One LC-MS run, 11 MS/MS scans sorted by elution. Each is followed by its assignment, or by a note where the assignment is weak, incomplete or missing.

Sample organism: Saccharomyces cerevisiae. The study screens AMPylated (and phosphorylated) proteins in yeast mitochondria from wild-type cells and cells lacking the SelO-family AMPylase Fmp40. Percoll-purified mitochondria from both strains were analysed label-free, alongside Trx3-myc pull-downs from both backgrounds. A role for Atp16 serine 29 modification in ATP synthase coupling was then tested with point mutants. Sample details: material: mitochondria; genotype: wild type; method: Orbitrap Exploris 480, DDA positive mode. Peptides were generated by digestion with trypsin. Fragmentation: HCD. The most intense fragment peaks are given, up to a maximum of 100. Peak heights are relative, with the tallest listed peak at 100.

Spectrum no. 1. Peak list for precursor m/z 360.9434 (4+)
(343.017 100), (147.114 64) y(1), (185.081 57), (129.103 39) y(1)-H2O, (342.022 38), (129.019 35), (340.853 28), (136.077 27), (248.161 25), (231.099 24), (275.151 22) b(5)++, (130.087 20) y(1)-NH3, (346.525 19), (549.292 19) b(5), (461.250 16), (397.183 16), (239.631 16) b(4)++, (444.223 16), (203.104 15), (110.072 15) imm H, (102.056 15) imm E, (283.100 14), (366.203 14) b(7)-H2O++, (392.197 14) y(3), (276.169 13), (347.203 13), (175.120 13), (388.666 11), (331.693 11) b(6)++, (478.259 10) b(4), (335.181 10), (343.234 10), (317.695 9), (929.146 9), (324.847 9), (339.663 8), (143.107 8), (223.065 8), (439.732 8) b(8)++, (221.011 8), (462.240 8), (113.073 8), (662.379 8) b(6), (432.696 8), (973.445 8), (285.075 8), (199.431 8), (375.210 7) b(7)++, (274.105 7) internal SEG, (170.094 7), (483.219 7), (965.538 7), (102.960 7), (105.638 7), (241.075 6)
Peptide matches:
1) RPSHAISEGLNMK with an M+1 precursor: secure, 99%
Calculated monoisotopic mass: 1438.7351 Da
Explained intensity: 31%
Observed mass: 1439.744 Da (M+1 peak)

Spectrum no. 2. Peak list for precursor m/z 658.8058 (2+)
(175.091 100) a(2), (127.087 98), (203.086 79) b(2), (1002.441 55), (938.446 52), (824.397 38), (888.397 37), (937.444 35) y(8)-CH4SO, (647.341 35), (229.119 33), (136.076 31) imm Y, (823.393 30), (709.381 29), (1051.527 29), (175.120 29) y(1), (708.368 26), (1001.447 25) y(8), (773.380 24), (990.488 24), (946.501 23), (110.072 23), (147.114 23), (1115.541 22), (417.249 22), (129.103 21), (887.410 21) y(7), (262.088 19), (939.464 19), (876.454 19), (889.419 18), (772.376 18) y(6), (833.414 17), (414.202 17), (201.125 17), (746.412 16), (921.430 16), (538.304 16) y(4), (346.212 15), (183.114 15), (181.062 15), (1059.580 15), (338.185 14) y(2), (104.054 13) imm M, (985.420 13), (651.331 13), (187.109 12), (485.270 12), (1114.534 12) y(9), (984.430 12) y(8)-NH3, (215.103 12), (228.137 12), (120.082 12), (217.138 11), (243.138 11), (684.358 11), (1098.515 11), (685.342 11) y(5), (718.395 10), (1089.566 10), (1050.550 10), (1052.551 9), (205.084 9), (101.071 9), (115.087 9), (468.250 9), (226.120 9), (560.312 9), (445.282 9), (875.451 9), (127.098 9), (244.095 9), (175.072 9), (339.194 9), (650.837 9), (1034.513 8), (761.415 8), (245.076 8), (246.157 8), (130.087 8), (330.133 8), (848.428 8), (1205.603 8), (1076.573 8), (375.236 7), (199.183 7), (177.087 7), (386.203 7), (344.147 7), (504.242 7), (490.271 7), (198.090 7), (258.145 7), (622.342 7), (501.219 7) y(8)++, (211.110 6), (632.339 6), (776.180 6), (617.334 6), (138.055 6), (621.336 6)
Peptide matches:
1) AMLNN(deam)SM(ox)SLYR: probable, 95%
Calculated monoisotopic mass: 1315.5901 Da
Precursor error: +5.3 ppm
Explained intensity: 24%
Observed mass: 1315.597 Da

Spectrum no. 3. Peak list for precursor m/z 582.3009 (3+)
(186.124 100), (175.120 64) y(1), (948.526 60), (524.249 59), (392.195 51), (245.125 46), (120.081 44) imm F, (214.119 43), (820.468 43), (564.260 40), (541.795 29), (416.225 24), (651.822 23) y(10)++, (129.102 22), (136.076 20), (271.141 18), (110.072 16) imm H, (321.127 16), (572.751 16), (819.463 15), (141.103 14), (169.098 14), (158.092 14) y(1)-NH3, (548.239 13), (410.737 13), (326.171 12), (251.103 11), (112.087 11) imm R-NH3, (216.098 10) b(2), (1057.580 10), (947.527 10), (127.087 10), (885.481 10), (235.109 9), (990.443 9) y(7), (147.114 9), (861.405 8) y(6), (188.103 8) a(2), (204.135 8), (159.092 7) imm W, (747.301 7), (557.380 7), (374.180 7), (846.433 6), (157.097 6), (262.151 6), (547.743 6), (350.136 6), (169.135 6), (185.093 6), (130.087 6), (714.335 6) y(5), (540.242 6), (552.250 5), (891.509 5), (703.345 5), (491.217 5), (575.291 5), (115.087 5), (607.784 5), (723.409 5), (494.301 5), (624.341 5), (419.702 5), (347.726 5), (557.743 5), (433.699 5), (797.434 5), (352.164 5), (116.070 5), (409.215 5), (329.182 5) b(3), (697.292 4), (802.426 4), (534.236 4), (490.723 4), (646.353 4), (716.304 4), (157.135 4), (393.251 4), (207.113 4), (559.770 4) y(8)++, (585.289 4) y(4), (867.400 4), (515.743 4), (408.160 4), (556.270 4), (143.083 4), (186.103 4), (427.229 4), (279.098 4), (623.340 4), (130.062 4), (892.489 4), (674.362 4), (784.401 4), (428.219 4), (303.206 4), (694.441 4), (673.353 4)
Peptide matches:
1) NTLIPSKEFESHWR with an M+1 precursor: favoured, 75%
Observed mass: 1743.881 Da (M+1 peak)

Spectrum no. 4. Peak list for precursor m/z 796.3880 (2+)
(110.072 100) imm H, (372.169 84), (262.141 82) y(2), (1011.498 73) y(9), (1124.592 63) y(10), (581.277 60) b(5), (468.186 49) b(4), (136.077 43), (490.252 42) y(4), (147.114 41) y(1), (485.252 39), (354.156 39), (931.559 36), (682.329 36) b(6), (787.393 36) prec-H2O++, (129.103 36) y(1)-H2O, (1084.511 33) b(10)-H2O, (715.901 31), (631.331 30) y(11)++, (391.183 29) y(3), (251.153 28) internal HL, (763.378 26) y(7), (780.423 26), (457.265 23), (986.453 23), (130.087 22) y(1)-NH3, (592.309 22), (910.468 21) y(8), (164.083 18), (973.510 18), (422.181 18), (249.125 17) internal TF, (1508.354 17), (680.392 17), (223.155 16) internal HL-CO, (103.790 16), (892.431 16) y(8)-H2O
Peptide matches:
1) N(deam)NTHLTFSSVVEDK: uncertain, 55%
2) NN(deam)THLTFSSVVEDK: uncertain, 45%
Observed mass: 1590.761 Da

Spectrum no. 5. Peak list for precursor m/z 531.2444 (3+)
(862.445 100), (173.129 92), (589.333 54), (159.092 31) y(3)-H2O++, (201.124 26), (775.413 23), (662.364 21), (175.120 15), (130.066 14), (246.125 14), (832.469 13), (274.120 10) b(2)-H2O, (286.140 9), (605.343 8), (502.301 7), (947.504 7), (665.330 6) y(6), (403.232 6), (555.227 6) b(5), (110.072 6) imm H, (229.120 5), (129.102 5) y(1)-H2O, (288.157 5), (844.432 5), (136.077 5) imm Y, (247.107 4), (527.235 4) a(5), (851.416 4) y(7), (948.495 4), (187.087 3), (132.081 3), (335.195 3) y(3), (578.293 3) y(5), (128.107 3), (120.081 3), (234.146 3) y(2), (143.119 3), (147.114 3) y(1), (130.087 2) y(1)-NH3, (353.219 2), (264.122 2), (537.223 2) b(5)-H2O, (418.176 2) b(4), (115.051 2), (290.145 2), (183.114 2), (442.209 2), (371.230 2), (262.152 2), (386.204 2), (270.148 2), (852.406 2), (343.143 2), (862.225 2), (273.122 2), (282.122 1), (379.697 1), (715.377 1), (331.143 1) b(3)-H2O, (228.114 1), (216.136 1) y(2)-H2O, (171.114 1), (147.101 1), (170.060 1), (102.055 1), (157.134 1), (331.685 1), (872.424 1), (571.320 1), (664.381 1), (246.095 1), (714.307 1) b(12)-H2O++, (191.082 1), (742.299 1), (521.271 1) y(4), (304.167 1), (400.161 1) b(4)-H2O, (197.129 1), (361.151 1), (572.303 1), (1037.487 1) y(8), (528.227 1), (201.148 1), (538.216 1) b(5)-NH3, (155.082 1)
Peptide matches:
1) QYGS(-h2o)HWWSGWTSK: favoured, 80%
Observed mass: 1590.711 Da

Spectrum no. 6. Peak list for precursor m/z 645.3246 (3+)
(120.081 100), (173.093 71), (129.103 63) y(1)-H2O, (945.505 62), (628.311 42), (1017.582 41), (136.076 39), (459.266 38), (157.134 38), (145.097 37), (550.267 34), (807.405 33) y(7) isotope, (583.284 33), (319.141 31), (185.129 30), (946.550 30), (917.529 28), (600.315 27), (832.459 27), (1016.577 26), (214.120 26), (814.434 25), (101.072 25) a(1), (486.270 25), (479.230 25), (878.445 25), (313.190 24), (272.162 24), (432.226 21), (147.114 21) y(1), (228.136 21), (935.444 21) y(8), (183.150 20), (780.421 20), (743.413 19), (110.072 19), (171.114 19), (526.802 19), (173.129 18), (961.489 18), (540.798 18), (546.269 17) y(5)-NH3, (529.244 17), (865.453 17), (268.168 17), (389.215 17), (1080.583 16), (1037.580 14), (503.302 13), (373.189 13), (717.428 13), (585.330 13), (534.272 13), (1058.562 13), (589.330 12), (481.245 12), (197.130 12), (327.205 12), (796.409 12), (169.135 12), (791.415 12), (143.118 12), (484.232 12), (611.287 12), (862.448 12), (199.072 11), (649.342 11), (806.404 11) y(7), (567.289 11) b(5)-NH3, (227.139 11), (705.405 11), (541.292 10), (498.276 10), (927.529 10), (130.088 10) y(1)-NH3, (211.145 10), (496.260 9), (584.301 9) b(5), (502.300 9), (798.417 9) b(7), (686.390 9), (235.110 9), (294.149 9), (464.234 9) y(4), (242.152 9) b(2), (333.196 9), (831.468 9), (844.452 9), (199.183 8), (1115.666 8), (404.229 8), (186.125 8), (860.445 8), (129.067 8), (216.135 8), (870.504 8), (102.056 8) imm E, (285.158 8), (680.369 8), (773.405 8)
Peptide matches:
1) QLNEVVDTVEENVSTEK with an M+1 precursor: uncertain, 50%
Observed mass: 1932.952 Da (M+1 peak)

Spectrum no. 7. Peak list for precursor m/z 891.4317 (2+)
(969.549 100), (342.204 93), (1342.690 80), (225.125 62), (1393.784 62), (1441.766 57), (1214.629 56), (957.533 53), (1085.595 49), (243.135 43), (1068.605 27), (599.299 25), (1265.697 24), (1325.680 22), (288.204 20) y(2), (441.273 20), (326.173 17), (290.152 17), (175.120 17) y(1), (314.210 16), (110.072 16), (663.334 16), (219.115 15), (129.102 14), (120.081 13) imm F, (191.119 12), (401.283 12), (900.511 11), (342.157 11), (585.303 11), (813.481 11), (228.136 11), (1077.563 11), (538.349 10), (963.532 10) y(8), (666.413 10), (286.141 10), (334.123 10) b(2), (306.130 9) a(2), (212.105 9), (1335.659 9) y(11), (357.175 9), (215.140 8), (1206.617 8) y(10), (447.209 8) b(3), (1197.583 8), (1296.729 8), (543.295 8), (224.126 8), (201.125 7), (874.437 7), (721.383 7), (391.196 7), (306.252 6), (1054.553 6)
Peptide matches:
1) M(ox)WLEENNN(deam)TFVVIR: outside chance, 30%
2) M(ox)WLEENN(deam)NTFVVIR: outside chance, 30%
3) MW(ox)LEENN(deam)NTFVVIR: outside chance, 5%
Observed mass: 1780.849 Da

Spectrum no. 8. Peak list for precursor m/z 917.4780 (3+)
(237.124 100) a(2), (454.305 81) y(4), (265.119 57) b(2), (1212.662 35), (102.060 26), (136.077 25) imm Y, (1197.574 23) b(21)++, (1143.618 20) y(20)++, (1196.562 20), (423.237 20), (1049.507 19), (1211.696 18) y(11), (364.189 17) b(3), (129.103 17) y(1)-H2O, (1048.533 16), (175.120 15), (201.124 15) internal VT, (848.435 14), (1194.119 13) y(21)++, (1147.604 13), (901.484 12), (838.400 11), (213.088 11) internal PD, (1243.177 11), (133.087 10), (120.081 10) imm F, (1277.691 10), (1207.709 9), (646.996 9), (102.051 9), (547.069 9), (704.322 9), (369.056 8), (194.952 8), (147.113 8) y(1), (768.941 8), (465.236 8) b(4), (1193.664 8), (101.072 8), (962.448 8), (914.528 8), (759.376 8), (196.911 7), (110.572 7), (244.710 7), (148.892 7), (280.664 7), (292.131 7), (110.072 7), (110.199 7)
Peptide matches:
1) TYVTPDMVN(deam)FELKPYVNANVPPLK: outside chance, 30%
2) TYVTPDMVNFELKPYVN(deam)ANVPPLK: outside chance, 30%
3) TYVTPDMVNFELKPYVNAN(deam)VPPLK: outside chance, 20%
Observed mass: 2749.412 Da

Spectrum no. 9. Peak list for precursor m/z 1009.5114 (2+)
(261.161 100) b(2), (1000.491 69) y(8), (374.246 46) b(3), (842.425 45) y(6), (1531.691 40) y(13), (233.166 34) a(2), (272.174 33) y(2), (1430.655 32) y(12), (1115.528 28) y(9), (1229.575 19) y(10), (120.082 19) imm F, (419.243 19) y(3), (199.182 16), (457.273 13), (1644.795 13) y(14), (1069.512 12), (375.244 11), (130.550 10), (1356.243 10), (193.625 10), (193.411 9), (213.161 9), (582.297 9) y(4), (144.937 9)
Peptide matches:
1) LFILTSNNN(deam)GTPYYFPR: secure, 99%
Calculated monoisotopic mass: 2016.9945 Da
Precursor error: +6.8 ppm
Explained intensity: 82%
Observed mass: 2017.008 Da

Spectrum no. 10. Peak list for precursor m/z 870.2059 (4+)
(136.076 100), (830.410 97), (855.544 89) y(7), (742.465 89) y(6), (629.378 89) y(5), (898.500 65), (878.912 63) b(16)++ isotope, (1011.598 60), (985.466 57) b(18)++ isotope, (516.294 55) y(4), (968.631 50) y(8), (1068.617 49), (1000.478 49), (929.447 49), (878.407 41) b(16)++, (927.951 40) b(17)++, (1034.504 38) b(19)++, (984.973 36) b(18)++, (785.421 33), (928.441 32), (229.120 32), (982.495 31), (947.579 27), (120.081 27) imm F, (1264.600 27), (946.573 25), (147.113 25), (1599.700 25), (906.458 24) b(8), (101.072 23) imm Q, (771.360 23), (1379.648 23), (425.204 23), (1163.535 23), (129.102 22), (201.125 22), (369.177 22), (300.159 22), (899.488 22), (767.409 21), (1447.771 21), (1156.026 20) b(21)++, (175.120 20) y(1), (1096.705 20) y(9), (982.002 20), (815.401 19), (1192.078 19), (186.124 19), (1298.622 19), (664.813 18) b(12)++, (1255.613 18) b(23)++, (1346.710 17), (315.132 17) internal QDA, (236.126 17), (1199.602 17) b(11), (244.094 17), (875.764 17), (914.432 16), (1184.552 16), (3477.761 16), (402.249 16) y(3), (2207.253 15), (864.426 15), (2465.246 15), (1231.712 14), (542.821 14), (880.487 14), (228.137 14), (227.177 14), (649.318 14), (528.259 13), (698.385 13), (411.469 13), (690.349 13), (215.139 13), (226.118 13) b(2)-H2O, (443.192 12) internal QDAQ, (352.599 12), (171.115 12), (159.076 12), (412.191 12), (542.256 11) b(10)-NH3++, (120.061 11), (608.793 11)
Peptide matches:
1) DKGIVFMN(deam)GHVEPDTNVNVQDAQLLLLNVQR: probable, 90%
Calculated monoisotopic mass: 3476.7722 Da
Precursor error: +6.4 ppm
Explained intensity: 38%
Observed mass: 3476.794 Da

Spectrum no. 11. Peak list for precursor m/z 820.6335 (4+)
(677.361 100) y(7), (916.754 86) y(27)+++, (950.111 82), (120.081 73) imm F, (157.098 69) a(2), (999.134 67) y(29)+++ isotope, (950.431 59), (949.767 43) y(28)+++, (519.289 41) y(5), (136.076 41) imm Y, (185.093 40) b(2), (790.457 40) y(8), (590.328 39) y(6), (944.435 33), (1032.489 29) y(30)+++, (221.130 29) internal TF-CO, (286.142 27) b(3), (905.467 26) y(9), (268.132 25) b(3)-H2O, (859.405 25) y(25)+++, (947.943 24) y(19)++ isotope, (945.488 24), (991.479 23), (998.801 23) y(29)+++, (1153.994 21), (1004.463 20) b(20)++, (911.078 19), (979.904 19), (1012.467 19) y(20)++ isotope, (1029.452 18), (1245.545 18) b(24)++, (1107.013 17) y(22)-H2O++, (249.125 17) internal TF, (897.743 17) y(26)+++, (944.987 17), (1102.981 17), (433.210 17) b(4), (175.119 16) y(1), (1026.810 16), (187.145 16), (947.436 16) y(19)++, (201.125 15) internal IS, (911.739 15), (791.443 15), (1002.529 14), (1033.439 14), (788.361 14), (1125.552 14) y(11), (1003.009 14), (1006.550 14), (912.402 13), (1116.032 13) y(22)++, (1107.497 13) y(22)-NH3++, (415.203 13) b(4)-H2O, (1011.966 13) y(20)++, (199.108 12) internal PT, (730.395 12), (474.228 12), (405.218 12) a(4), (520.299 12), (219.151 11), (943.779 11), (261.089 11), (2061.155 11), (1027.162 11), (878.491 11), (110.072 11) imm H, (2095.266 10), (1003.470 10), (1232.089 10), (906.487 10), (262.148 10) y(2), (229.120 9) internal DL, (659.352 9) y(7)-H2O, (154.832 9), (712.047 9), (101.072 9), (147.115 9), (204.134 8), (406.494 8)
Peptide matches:
1) SPTFVGDLTMAHEGIVGGAEFGYDISAGSISR and a potassium ion in place of a proton (+37.956 Da), position not fixed by the fragments: probable, 90%
Observed mass: 3278.505 Da